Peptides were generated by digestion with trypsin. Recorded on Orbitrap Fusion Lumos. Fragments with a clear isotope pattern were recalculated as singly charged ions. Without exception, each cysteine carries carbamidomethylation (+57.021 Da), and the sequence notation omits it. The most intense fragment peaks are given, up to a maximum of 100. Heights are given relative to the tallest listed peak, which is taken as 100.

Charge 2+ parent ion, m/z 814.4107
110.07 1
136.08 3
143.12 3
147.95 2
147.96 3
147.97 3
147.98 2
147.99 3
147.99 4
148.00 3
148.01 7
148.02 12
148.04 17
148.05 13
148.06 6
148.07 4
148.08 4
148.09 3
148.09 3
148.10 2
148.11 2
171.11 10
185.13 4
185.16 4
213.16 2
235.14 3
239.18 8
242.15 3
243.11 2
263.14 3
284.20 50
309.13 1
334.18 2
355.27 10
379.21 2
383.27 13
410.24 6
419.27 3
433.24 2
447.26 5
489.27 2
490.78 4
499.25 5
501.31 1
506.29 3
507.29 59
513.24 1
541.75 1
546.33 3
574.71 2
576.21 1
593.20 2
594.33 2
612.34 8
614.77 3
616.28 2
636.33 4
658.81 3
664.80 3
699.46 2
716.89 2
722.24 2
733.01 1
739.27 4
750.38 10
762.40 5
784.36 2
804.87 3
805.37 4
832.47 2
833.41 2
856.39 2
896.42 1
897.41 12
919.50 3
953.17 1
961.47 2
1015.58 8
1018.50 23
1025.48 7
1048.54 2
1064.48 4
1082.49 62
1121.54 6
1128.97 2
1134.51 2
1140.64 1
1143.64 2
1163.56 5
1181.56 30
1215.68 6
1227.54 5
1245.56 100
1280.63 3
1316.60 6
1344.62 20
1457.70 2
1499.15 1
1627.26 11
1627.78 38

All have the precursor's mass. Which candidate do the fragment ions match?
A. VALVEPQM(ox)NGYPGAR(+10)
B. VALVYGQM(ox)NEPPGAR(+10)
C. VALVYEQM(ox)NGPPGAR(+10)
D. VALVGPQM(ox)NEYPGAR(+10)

VALVYGQM(ox)NEPPGAR(+10), choice B. Looking at matched b and y ions, we get 8 for A, 18 for B, 13 for C and 8 for D.

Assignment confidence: 99%
Fragment ions:
mz,ion
185.13,y1
410.24,y4
507.29,y5
636.33,y6
750.38,y7
897.41,y8
1025.48,y9
513.24,y9^2+
1082.49,y10
541.75,y10^2+
1245.56,y11
1344.62,y12
1457.70,y13
171.11,b2
284.20,b3
383.27,b4
546.33,b5
1121.54,b10
833.41,y8-CH4SO
961.47,y9-CH4SO
1018.50,y10-CH4SO
1064.48,y10-H2O
1181.56,y11-CH4SO
1227.54,y11-H2O
614.77,y11-NH3^2+
1280.63,y12-CH4SO
143.12,a2
355.27,a4
185.16,internal-LV-CO
213.16,internal-LV
235.14,internal-VY-CO
263.14,internal-VY
433.24,internal-LVYG
447.26,internal-ALVY
136.08,immonium Y